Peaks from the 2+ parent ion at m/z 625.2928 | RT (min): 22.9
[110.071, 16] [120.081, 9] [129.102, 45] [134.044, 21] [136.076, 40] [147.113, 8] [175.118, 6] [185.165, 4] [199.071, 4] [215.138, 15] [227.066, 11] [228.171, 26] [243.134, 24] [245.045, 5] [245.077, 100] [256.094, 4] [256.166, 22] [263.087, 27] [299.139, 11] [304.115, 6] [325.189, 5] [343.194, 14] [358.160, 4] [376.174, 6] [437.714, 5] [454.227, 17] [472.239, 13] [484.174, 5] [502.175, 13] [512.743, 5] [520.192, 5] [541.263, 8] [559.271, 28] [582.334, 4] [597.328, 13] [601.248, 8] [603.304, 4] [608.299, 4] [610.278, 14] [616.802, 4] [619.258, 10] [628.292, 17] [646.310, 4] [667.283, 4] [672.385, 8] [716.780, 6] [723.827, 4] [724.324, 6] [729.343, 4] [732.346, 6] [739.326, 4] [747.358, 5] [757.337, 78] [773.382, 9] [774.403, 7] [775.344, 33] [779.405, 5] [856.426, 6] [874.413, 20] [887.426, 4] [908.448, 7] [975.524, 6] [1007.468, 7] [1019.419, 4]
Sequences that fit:
#1 [Carbamidomethyl]-VVSESSEVIED | moderate
Assignments: 129.10 = a1; 134.04 = y1; 215.14 = internal IE-CO; 228.17 = a2; 243.13 = internal IE; 245.08 = y2-H2O; 256.17 = b2; 263.09 = y2; 304.12 = internal SES; 325.19 = b3-H2O; 343.19 = b3; 358.16 = y3-H2O; 376.17 = y3; 454.23 = b4-H2O; 472.24 = b4; 541.26 = b5-H2O; 559.27 = b5; 628.29 = b6-H2O; 646.31 = b6; 757.34 = b7-H2O; 775.34 = b7; 874.41 = b8

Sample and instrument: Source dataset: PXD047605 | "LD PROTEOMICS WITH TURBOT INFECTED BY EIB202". Material from Scophthalmus maximus was analysed. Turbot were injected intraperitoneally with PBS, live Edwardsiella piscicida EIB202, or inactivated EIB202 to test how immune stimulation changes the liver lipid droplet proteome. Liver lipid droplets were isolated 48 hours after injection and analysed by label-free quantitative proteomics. The sample: material: liver lipid droplets; time: 48 hours post-injection; treatment: PBS injection (control). Cleaved with trypsin. MS/MS on Q Exactive HF, fragmentation by HCD.